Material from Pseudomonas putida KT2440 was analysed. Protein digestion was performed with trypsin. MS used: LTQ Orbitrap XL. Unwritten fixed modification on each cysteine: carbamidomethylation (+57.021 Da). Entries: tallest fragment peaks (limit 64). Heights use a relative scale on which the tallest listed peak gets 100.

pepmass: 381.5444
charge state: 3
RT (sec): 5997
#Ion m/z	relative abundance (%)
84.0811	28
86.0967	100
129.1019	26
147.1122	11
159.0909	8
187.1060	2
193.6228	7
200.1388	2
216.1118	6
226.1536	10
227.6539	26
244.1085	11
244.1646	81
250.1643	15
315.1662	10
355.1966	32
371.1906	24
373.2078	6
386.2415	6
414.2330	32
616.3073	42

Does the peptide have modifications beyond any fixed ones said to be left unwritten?
None to report.

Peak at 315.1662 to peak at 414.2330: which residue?
The two peaks differ by 99.0668; this matches valine (V), residue mass 99.0684.

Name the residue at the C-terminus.
Lysine (K)

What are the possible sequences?
AKDVLGWEPK
Assignment confidence: 99%

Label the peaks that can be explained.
{"imm. K-NH3": 84.0811, "imm. L/I": 86.0967, "y1-H2O": 129.1019, "y1": 147.1122, "imm. W": 159.0909, "y3²⁺": 187.1060, "b2": 200.1388, "internal GW-CO": 216.1118, "y2-H2O": 226.1536, "internal GW": 244.1085, "y2": 244.1646, "b3": 315.1662, "y3-H2O": 355.1966, "y3": 373.2078, "a4": 386.2415, "b4": 414.2330, "y5": 616.3073}

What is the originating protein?
GDP-mannose 4,6-dehydratase (gmd, Q88LX8), residues 322 to 331.